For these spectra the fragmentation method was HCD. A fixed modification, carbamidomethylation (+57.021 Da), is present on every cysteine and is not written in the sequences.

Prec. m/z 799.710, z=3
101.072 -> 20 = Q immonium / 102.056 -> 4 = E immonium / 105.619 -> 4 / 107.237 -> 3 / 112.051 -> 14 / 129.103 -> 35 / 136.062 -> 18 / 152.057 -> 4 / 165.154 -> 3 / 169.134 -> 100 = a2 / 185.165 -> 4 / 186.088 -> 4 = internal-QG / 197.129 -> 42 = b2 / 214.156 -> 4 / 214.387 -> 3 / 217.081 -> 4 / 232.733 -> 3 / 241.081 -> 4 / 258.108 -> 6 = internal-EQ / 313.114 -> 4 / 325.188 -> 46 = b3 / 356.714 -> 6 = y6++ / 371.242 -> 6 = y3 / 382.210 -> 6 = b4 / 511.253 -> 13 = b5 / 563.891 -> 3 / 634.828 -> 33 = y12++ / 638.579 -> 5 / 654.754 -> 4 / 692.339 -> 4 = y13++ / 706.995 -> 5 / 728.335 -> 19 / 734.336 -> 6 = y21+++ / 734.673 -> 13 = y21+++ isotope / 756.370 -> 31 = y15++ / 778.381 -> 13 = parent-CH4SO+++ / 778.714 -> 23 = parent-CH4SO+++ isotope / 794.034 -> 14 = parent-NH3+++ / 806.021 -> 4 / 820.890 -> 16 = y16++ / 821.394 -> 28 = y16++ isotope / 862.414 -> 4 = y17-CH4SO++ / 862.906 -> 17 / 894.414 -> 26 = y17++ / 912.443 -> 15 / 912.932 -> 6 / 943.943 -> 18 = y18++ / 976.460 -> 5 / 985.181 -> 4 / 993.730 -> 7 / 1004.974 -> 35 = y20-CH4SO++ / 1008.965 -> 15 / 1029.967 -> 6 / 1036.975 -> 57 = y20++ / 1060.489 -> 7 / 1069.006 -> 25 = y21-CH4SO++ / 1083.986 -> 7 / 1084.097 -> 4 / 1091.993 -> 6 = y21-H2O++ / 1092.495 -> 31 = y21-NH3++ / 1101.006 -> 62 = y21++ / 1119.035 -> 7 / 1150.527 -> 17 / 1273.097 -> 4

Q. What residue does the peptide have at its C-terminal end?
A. R, arginine.

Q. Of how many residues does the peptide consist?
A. 23 residues long.

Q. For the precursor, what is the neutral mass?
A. In daltons, 2396.108, from (m/z − 1.00728) × 3.

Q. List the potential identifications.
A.
  PVQGEVM[Oxidation]EGADNQGAGEQGRPVR (confidence 99%)